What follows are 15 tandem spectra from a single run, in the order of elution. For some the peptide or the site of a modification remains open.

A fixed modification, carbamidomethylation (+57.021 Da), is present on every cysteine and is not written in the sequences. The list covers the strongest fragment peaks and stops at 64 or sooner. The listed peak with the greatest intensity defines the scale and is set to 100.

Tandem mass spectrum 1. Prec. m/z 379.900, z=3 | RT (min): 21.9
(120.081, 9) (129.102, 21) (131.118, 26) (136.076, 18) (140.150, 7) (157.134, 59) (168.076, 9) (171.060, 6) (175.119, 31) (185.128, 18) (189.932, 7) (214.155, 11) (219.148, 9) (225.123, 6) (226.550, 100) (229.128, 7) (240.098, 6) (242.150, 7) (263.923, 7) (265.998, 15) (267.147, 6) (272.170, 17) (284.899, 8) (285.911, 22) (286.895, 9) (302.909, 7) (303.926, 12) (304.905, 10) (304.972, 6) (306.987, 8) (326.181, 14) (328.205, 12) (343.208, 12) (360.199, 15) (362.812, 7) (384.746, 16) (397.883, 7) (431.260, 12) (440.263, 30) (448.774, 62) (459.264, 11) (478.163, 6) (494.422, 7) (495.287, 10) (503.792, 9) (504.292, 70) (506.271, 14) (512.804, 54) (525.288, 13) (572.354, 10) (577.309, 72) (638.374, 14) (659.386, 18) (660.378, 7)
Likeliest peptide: LQQLLNRPR
Estimated probability: 0.99
Close rivals: none in contention
Modified residues: none
Marked peaks:
(120.081, 9)[none] (129.102, 21)[none] (131.118, 26)[none] (136.076, 18)[none] (140.150, 7)[none] (157.134, 59)[none] (168.076, 9)[none] (171.060, 6)[none] (175.119, 31)[y1] (185.128, 18)[none] (189.932, 7)[none] (214.155, 11)[a2] (219.148, 9)[none] (225.123, 6)[b2-17] (226.550, 100)[none] (229.128, 7)[none] (240.098, 6)[none] (242.150, 7)[b2] (263.923, 7)[none] (265.998, 15)[none] (267.147, 6)[none] (272.170, 17)[y2] (284.899, 8)[none] (285.911, 22)[none] (286.895, 9)[none] (302.909, 7)[none] (303.926, 12)[none] (304.905, 10)[none] (304.972, 6)[none] (306.987, 8)[none] (326.181, 14)[none] (328.205, 12)[y5^2+] (343.208, 12)[none] (360.199, 15)[none] (362.812, 7)[none] (384.746, 16)[y6^2+] (397.883, 7)[none] (431.260, 12)[none] (440.263, 30)[y7-17^2+] (448.774, 62)[y7^2+] (459.264, 11)[none] (478.163, 6)[none] (494.422, 7)[none] (495.287, 10)[none] (503.792, 9)[none] (504.292, 70)[y8-17^2+] (506.271, 14)[none] (512.804, 54)[y8^2+] (525.288, 13)[y4-17] (572.354, 10)[none] (577.309, 72)[none] (638.374, 14)[y5-17] (659.386, 18)[none] (660.378, 7)[none]

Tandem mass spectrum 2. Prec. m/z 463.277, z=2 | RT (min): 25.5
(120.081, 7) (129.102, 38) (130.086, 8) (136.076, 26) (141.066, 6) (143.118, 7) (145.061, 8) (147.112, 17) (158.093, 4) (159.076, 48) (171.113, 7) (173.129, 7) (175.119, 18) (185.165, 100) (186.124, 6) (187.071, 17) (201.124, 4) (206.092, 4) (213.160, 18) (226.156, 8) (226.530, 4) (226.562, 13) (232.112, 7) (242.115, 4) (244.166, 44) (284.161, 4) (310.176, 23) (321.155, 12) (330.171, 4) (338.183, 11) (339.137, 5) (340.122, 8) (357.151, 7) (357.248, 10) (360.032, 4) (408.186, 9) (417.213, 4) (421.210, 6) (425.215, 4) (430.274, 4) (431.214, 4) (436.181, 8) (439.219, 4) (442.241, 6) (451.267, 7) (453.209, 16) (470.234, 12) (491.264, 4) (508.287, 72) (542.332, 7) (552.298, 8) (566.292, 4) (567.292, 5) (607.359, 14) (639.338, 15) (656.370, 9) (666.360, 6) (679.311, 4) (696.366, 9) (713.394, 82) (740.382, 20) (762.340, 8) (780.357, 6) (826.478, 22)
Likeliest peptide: VLGNGQLPK
Estimated probability: 0.99
Close rivals: none in contention
Modified residues: none
Marked peaks:
(120.081, 7)[none] (129.102, 38)[y1-18] (130.086, 8)[y1-17] (136.076, 26)[none] (141.066, 6)[none] (143.118, 7)[none] (145.061, 8)[none] (147.112, 17)[y1] (158.093, 4)[none] (159.076, 48)[none] (171.113, 7)[none] (173.129, 7)[none] (175.119, 18)[none] (185.165, 100)[a2] (186.124, 6)[none] (187.071, 17)[none] (201.124, 4)[none] (206.092, 4)[none] (213.160, 18)[b2] (226.156, 8)[y2-18] (226.530, 4)[none] (226.562, 13)[none] (232.112, 7)[none] (242.115, 4)[none] (244.166, 44)[y2] (284.161, 4)[none] (310.176, 23)[none] (321.155, 12)[none] (330.171, 4)[none] (338.183, 11)[none] (339.137, 5)[none] (340.122, 8)[none] (357.151, 7)[internal GNGQ] (357.248, 10)[y3] (360.032, 4)[none] (408.186, 9)[none] (417.213, 4)[none] (421.210, 6)[none] (425.215, 4)[none] (430.274, 4)[none] (431.214, 4)[none] (436.181, 8)[none] (439.219, 4)[none] (442.241, 6)[none] (451.267, 7)[none] (453.209, 16)[none] (470.234, 12)[none] (491.264, 4)[none] (508.287, 72)[none] (542.332, 7)[y5] (552.298, 8)[none] (566.292, 4)[none] (567.292, 5)[none] (607.359, 14)[none] (639.338, 15)[y6-17] (656.370, 9)[y6] (666.360, 6)[none] (679.311, 4)[none] (696.366, 9)[y7-17] (713.394, 82)[y7] (740.382, 20)[none] (762.340, 8)[none] (780.357, 6)[none] (826.478, 22)[y8]

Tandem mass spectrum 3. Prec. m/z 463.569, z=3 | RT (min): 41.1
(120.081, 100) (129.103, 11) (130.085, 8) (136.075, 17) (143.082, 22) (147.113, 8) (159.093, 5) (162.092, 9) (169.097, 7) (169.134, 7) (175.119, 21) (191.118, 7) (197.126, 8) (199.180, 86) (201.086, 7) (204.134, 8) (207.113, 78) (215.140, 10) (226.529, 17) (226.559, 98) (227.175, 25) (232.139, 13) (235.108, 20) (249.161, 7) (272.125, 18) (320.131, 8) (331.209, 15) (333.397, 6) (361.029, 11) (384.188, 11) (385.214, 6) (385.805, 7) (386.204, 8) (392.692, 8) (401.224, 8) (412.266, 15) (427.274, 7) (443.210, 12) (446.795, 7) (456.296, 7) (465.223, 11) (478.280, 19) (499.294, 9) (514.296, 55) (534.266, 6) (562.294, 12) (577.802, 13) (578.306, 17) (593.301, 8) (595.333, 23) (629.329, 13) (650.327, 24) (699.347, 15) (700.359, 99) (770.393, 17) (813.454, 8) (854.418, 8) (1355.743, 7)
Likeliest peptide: SFAAEIAHNVSSR
Estimated probability: 0.90
Close rivals: none in contention
Modified residues: none
Marked peaks:
(120.081, 100)[imm(F)] (129.103, 11)[none] (130.085, 8)[none] (136.075, 17)[none] (143.082, 22)[none] (147.113, 8)[none] (159.093, 5)[none] (162.092, 9)[none] (169.097, 7)[none] (169.134, 7)[none] (175.119, 21)[y1] (191.118, 7)[none] (197.126, 8)[none] (199.180, 86)[none] (201.086, 7)[none] (204.134, 8)[none] (207.113, 78)[a2] (215.140, 10)[none] (226.529, 17)[none] (226.559, 98)[none] (227.175, 25)[none] (232.139, 13)[none] (235.108, 20)[b2] (249.161, 7)[none] (272.125, 18)[internal AAE] (320.131, 8)[none] (331.209, 15)[none] (333.397, 6)[none] (361.029, 11)[none] (384.188, 11)[none] (385.214, 6)[none] (385.805, 7)[none] (386.204, 8)[none] (392.692, 8)[none] (401.224, 8)[none] (412.266, 15)[none] (427.274, 7)[none] (443.210, 12)[none] (446.795, 7)[none] (456.296, 7)[none] (465.223, 11)[none] (478.280, 19)[none] (499.294, 9)[none] (514.296, 55)[none] (534.266, 6)[none] (562.294, 12)[y5] (577.802, 13)[y11^2+] (578.306, 17)[y11^2+ isotope] (593.301, 8)[none] (595.333, 23)[none] (629.329, 13)[none] (650.327, 24)[none] (699.347, 15)[y6] (700.359, 99)[none] (770.393, 17)[y7] (813.454, 8)[none] (854.418, 8)[none] (1355.743, 7)[none]

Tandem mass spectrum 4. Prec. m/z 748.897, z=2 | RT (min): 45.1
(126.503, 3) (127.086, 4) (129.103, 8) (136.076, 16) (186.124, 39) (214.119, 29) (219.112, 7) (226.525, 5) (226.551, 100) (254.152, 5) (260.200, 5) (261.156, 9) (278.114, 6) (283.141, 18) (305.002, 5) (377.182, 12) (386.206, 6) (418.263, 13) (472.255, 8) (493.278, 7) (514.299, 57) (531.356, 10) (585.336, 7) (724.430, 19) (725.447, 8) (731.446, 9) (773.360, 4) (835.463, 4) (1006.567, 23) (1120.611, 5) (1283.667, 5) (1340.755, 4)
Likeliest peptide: NVYNPGQPIPGVNK
Estimated probability: 0.90
Close rivals: none in contention
Modified residues: none
Marked peaks:
(126.503, 3)[none] (127.086, 4)[none] (129.103, 8)[y1-18] (136.076, 16)[imm(Y)] (186.124, 39)[a2] (214.119, 29)[b2] (219.112, 7)[none] (226.525, 5)[none] (226.551, 100)[none] (254.152, 5)[internal PGV] (260.200, 5)[none] (261.156, 9)[y2] (278.114, 6)[internal YN] (283.141, 18)[internal PGQ] (305.002, 5)[none] (377.182, 12)[b3] (386.206, 6)[none] (418.263, 13)[none] (472.255, 8)[none] (493.278, 7)[internal PGQPI] (514.299, 57)[y5] (531.356, 10)[none] (585.336, 7)[none] (724.430, 19)[y7] (725.447, 8)[none] (731.446, 9)[none] (773.360, 4)[b7] (835.463, 4)[y8-17] (1006.567, 23)[y10] (1120.611, 5)[y11] (1283.667, 5)[y12] (1340.755, 4)[none]

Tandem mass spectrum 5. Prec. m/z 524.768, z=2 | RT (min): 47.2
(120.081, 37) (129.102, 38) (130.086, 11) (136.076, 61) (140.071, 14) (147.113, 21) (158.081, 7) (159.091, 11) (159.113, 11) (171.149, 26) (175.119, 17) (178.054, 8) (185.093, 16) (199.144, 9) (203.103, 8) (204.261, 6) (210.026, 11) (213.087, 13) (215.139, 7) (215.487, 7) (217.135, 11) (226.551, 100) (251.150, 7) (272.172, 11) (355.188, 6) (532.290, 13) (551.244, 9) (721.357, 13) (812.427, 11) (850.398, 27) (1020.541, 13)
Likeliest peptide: VVEGLGGMMR
Estimated probability: 0.90
Close rivals: none in contention
Modified residues: none
Marked peaks:
(120.081, 37)[none] (129.102, 38)[none] (130.086, 11)[none] (136.076, 61)[none] (140.071, 14)[none] (147.113, 21)[none] (158.081, 7)[none] (159.091, 11)[none] (159.113, 11)[none] (171.149, 26)[a2] (175.119, 17)[y1] (178.054, 8)[none] (185.093, 16)[none] (199.144, 9)[b2] (203.103, 8)[none] (204.261, 6)[none] (210.026, 11)[none] (213.087, 13)[none] (215.139, 7)[none] (215.487, 7)[none] (217.135, 11)[none] (226.551, 100)[none] (251.150, 7)[none] (272.172, 11)[none] (355.188, 6)[none] (532.290, 13)[none] (551.244, 9)[y5] (721.357, 13)[y7] (812.427, 11)[none] (850.398, 27)[y8] (1020.541, 13)[none]

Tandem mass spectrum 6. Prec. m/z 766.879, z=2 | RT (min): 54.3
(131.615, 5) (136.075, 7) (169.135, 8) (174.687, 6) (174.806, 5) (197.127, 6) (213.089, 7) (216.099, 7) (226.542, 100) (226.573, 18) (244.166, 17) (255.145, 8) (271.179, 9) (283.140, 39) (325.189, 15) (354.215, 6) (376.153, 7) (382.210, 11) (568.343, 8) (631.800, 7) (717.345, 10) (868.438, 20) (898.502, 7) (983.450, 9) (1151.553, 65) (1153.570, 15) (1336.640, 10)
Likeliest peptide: VPGQPADWSVSYAR
Estimated probability: 0.90
Close rivals: none in contention
Modified residues: none
Marked peaks:
(131.615, 5)[none] (136.075, 7)[imm(Y)] (169.135, 8)[a2] (174.687, 6)[none] (174.806, 5)[none] (197.127, 6)[b2] (213.089, 7)[none] (216.099, 7)[none] (226.542, 100)[none] (226.573, 18)[none] (244.166, 17)[none] (255.145, 8)[none] (271.179, 9)[none] (283.140, 39)[internal PGQ] (325.189, 15)[none] (354.215, 6)[a4] (376.153, 7)[none] (382.210, 11)[b4] (568.343, 8)[none] (631.800, 7)[y11-17^2+] (717.345, 10)[y13^2+] (868.438, 20)[y7] (898.502, 7)[none] (983.450, 9)[y8] (1151.553, 65)[y10] (1153.570, 15)[none] (1336.640, 10)[y12]

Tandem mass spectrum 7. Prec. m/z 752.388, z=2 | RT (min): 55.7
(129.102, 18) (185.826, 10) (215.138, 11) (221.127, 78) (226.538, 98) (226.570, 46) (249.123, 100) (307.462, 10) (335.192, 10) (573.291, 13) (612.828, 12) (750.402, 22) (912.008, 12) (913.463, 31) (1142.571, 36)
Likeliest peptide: TFITQYSSQITSK
Estimated probability: 0.90
Close rivals: none in contention
Modified residues: none
Marked peaks:
(129.102, 18)[y1-18] (185.826, 10)[none] (215.138, 11)[internal IT] (221.127, 78)[a2] (226.538, 98)[none] (226.570, 46)[none] (249.123, 100)[b2] (307.462, 10)[none] (335.192, 10)[y3] (573.291, 13)[none] (612.828, 12)[none] (750.402, 22)[y7] (912.008, 12)[none] (913.463, 31)[y8] (1142.571, 36)[y10]

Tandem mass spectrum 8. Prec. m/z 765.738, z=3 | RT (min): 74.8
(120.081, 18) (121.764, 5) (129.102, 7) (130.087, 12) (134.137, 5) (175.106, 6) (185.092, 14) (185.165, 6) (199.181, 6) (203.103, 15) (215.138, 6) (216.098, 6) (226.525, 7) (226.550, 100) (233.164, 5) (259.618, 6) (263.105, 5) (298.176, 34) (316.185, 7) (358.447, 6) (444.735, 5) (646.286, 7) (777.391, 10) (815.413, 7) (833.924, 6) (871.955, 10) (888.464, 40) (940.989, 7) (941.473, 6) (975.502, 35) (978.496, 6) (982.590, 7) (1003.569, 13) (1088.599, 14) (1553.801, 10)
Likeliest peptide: TTLVNTLFSTELSPPKNYNR
Estimated probability: 0.90
Close rivals: none in contention
Modified residues: none
Marked peaks:
(120.081, 18)[imm(F)] (121.764, 5)[none] (129.102, 7)[none] (130.087, 12)[none] (134.137, 5)[none] (175.106, 6)[a2] (185.092, 14)[b2-18] (185.165, 6)[none] (199.181, 6)[none] (203.103, 15)[b2] (215.138, 6)[internal TL] (216.098, 6)[internal NT] (226.525, 7)[none] (226.550, 100)[none] (233.164, 5)[none] (259.618, 6)[none] (263.105, 5)[none] (298.176, 34)[b3-18] (316.185, 7)[b3] (358.447, 6)[none] (444.735, 5)[y7^2+] (646.286, 7)[none] (777.391, 10)[none] (815.413, 7)[none] (833.924, 6)[none] (871.955, 10)[none] (888.464, 40)[y7] (940.989, 7)[y16^2+] (941.473, 6)[none] (975.502, 35)[y8] (978.496, 6)[none] (982.590, 7)[none] (1003.569, 13)[none] (1088.599, 14)[y9] (1553.801, 10)[none]

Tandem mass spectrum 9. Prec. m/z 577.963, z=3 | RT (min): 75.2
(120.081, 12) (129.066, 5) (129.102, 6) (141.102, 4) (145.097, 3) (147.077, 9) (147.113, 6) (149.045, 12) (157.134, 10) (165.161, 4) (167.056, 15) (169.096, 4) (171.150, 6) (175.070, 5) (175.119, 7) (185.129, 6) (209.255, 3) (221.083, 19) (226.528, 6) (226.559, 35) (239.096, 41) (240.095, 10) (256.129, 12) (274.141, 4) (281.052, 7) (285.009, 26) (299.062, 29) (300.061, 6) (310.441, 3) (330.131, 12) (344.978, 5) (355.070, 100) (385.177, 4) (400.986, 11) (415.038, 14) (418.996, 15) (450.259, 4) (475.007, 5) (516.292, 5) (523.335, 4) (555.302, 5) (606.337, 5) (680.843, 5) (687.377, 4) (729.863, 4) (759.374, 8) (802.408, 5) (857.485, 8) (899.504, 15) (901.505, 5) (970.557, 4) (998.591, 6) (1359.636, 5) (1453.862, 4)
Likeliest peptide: SSVVDDMVGANHLLFK
Estimated probability: 0.90
Close rivals: none in contention
Modified residues: none
Marked peaks:
(120.081, 12)[imm(F)] (129.066, 5)[none] (129.102, 6)[y1-18] (141.102, 4)[none] (145.097, 3)[none] (147.077, 9)[a2] (147.113, 6)[y1] (149.045, 12)[none] (157.134, 10)[none] (165.161, 4)[none] (167.056, 15)[none] (169.096, 4)[none] (171.150, 6)[none] (175.070, 5)[b2] (175.119, 7)[none] (185.129, 6)[none] (209.255, 3)[none] (221.083, 19)[none] (226.528, 6)[none] (226.559, 35)[none] (239.096, 41)[none] (240.095, 10)[none] (256.129, 12)[b3-18] (274.141, 4)[b3] (281.052, 7)[none] (285.009, 26)[none] (299.062, 29)[none] (300.061, 6)[none] (310.441, 3)[none] (330.131, 12)[none] (344.978, 5)[none] (355.070, 100)[none] (385.177, 4)[none] (400.986, 11)[none] (415.038, 14)[none] (418.996, 15)[none] (450.259, 4)[y8^2+] (475.007, 5)[none] (516.292, 5)[none] (523.335, 4)[none] (555.302, 5)[none] (606.337, 5)[none] (680.843, 5)[none] (687.377, 4)[none] (729.863, 4)[y13^2+] (759.374, 8)[none] (802.408, 5)[none] (857.485, 8)[none] (899.504, 15)[y8] (901.505, 5)[none] (970.557, 4)[none] (998.591, 6)[y9] (1359.636, 5)[none] (1453.862, 4)[none]

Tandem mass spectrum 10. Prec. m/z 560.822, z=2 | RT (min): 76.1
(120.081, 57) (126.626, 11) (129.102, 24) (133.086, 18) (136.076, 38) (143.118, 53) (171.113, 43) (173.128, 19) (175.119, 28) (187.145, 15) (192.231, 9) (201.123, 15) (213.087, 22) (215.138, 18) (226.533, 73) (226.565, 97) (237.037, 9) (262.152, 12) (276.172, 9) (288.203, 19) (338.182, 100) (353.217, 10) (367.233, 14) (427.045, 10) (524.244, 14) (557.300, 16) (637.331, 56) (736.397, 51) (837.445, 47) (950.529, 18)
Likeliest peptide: GILTVIADYR
Estimated probability: 0.99
Close rivals: none in contention
Modified residues: none
Marked peaks:
(120.081, 57)[none] (126.626, 11)[none] (129.102, 24)[none] (133.086, 18)[none] (136.076, 38)[imm(Y)] (143.118, 53)[a2] (171.113, 43)[b2] (173.128, 19)[internal TV-28] (175.119, 28)[y1] (187.145, 15)[internal LT-28] (192.231, 9)[none] (201.123, 15)[internal TV] (213.087, 22)[none] (215.138, 18)[internal LT] (226.533, 73)[none] (226.565, 97)[none] (237.037, 9)[none] (262.152, 12)[none] (276.172, 9)[none] (288.203, 19)[none] (338.182, 100)[y2] (353.217, 10)[none] (367.233, 14)[b4-18] (427.045, 10)[none] (524.244, 14)[y4] (557.300, 16)[none] (637.331, 56)[y5] (736.397, 51)[y6] (837.445, 47)[y7] (950.529, 18)[y8]

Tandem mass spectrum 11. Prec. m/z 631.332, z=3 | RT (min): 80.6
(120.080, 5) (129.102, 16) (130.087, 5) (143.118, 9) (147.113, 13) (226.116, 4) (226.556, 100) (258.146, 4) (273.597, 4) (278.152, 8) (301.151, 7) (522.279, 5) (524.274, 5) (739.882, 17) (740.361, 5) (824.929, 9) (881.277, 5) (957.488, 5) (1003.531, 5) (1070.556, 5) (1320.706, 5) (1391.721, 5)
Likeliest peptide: SGVGISAMSVLRPDLMMK
Estimated probability: 0.99
Close rivals: none in contention
Modified residues: none
Marked peaks:
(120.080, 5)[none] (129.102, 16)[y1-18] (130.087, 5)[y1-17] (143.118, 9)[none] (147.113, 13)[y1] (226.116, 4)[b3-18] (226.556, 100)[none] (258.146, 4)[internal GIS] (273.597, 4)[none] (278.152, 8)[y2] (301.151, 7)[b4] (522.279, 5)[y4] (524.274, 5)[none] (739.882, 17)[y13^2+] (740.361, 5)[none] (824.929, 9)[y15^2+] (881.277, 5)[none] (957.488, 5)[none] (1003.531, 5)[y8] (1070.556, 5)[none] (1320.706, 5)[y11] (1391.721, 5)[y12]

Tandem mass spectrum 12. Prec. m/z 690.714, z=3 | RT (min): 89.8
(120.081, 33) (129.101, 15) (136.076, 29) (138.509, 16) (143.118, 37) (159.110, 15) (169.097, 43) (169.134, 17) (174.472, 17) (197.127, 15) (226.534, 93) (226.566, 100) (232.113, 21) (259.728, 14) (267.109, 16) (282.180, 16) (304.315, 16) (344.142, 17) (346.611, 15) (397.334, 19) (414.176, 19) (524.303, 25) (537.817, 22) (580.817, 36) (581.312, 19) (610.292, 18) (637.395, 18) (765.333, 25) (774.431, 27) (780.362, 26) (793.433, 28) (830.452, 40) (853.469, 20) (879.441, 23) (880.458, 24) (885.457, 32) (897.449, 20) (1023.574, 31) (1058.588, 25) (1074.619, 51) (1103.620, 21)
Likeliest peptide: EHFPVSTVVPAILEIYQK
Estimated probability: 0.90
Close rivals: none in contention
Modified residues: none
Marked peaks:
(120.081, 33)[imm(F)] (129.101, 15)[y1-18] (136.076, 29)[imm(Y)] (138.509, 16)[none] (143.118, 37)[none] (159.110, 15)[none] (169.097, 43)[none] (169.134, 17)[none] (174.472, 17)[none] (197.127, 15)[none] (226.534, 93)[none] (226.566, 100)[none] (232.113, 21)[none] (259.728, 14)[none] (267.109, 16)[b2] (282.180, 16)[internal PAI] (304.315, 16)[none] (344.142, 17)[none] (346.611, 15)[none] (397.334, 19)[none] (414.176, 19)[b3] (524.303, 25)[none] (537.817, 22)[y9^2+] (580.817, 36)[none] (581.312, 19)[none] (610.292, 18)[b5] (637.395, 18)[internal PAILEI] (765.333, 25)[none] (774.431, 27)[none] (780.362, 26)[b7-18] (793.433, 28)[y6] (830.452, 40)[none] (853.469, 20)[none] (879.441, 23)[b8-18] (880.458, 24)[none] (885.457, 32)[none] (897.449, 20)[b8] (1023.574, 31)[none] (1058.588, 25)[none] (1074.619, 51)[y9] (1103.620, 21)[none]

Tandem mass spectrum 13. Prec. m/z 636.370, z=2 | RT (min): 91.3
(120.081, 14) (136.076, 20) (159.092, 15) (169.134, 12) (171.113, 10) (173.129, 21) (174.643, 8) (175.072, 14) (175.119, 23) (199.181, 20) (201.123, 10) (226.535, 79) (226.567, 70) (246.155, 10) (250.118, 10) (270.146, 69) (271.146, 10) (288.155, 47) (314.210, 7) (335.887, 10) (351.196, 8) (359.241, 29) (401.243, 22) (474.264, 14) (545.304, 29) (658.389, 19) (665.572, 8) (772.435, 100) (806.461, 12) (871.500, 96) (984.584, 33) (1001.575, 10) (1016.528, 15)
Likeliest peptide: SSLLVNLADALR
Estimated probability: 0.99
Close rivals: none in contention
Modified residues: none
Marked peaks:
(120.081, 14)[none] (136.076, 20)[none] (159.092, 15)[none] (169.134, 12)[none] (171.113, 10)[none] (173.129, 21)[internal SL-28] (174.643, 8)[none] (175.072, 14)[b2] (175.119, 23)[y1] (199.181, 20)[none] (201.123, 10)[internal SL] (226.535, 79)[none] (226.567, 70)[none] (246.155, 10)[none] (250.118, 10)[none] (270.146, 69)[b3-18] (271.146, 10)[none] (288.155, 47)[b3] (314.210, 7)[internal SLL] (335.887, 10)[none] (351.196, 8)[none] (359.241, 29)[y3] (401.243, 22)[b4] (474.264, 14)[y4] (545.304, 29)[y5] (658.389, 19)[y6] (665.572, 8)[none] (772.435, 100)[y7] (806.461, 12)[none] (871.500, 96)[y8] (984.584, 33)[y9] (1001.575, 10)[none] (1016.528, 15)[none]

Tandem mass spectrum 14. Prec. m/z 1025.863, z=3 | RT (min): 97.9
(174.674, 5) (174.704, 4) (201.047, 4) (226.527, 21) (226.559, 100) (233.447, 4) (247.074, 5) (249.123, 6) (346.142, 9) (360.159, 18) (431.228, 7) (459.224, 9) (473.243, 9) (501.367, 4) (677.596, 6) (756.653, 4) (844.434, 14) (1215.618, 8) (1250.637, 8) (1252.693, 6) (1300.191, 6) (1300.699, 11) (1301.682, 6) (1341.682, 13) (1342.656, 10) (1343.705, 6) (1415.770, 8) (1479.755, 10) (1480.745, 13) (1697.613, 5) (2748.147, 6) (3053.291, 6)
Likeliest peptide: EFSIVADVVSDYPLKAPSELAPGECILR
Estimated probability: 0.60
Close rivals: none in contention
Marked peaks:
(174.674, 5)[none] (174.704, 4)[none] (201.047, 4)[none] (226.527, 21)[none] (226.559, 100)[none] (233.447, 4)[none] (247.074, 5)[none] (249.123, 6)[a2] (346.142, 9)[b3-18] (360.159, 18)[none] (431.228, 7)[none] (459.224, 9)[b4-18] (473.243, 9)[none] (501.367, 4)[none] (677.596, 6)[none] (756.653, 4)[none] (844.434, 14)[y7] (1215.618, 8)[none] (1250.637, 8)[y23^2+] (1252.693, 6)[none] (1300.191, 6)[y24^2+] (1300.699, 11)[y24^2+ isotope] (1301.682, 6)[none] (1341.682, 13)[y12] (1342.656, 10)[none] (1343.705, 6)[none] (1415.770, 8)[none] (1479.755, 10)[none] (1480.745, 13)[none] (1697.613, 5)[none] (2748.147, 6)[none] (3053.291, 6)[none]

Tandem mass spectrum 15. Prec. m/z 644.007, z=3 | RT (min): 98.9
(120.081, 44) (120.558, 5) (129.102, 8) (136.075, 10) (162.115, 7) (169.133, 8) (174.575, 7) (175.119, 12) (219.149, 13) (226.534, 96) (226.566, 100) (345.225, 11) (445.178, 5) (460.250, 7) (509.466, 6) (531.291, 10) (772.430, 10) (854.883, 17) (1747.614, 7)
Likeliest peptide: FVPVTWEDALAAVADGLR
Estimated probability: 0.90
Close rivals: none in contention
Modified residues: none
Marked peaks:
(120.081, 44)[imm(F)] (120.558, 5)[none] (129.102, 8)[none] (136.075, 10)[none] (162.115, 7)[none] (169.133, 8)[none] (174.575, 7)[none] (175.119, 12)[y1] (219.149, 13)[a2] (226.534, 96)[none] (226.566, 100)[none] (345.225, 11)[y3] (445.178, 5)[none] (460.250, 7)[y4] (509.466, 6)[none] (531.291, 10)[y5] (772.430, 10)[y8] (854.883, 17)[none] (1747.614, 7)[none]

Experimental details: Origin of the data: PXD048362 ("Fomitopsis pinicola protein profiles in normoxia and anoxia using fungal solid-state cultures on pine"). The biological material was derived from Fomitopsis pinicola. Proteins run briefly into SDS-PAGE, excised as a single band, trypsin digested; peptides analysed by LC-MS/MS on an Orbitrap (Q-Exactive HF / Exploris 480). Cleaved with trypsin. Acquisition was done on Orbitrap Exploris 480.